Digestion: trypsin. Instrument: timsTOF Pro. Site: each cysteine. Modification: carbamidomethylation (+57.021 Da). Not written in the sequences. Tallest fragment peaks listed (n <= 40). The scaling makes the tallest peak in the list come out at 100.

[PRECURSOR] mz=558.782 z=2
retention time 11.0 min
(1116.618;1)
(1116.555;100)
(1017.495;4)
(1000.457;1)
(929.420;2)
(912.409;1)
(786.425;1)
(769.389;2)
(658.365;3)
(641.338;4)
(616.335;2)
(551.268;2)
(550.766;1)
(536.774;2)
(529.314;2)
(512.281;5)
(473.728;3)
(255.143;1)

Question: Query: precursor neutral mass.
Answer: That works out to 1115.549 Da: (m/z − 1.00728) × 2.

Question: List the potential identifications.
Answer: {"VACQETRPR": "99%"}

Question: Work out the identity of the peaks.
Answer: {"y2-NH3": 255.143, "y7^2": 473.728, "y4": 529.314, "y5-NH3": 641.338, "y5": 658.365, "y6-NH3": 769.389, "y6": 786.425, "y7-NH3": 929.420, "y8-NH3": 1000.457, "y8": 1017.495, "parent": 1116.555}

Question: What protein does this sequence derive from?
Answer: Error-prone DNA polymerase (dnaE2, B8H427), residues 817 to 825.

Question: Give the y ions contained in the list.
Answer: y4, y5, y6, y7 and y8.